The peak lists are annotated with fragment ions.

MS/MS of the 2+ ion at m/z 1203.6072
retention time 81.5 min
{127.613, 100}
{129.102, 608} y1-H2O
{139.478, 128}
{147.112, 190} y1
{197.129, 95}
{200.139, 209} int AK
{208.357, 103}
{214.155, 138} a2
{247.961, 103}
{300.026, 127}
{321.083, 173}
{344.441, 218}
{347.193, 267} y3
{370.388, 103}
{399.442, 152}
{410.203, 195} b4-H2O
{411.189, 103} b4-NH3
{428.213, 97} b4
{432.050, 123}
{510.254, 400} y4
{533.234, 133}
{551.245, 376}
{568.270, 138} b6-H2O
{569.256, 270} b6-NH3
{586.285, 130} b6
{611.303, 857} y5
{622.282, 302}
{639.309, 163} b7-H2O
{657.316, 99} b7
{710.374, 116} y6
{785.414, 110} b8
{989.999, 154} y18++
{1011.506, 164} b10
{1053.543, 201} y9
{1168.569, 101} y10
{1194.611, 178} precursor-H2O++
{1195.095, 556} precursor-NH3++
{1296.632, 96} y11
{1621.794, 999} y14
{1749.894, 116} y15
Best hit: QLADGTAKPEVQDETLVTYAEK (99%)
Theoretical neutral mass: 2405.1962 Da
Error: +1.5 ppm
Matched intensity: 75%
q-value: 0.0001
Protein match: Methionyl-tRNA formyltransferase (fmt, Q8X8F1)
Residues: 186-207
Residues whose order the peaks leave open: Q1-D4, G5-T6, P9-E10, E14-L16, A20-E21

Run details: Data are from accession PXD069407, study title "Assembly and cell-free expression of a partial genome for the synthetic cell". Conditions of this sample: material: cell-free expression reaction (PURE system); time: 16 h at 37 °C; extract: tryptic digest. Digestion enzyme: trypsin. Mass spectrometer used: Q Exactive.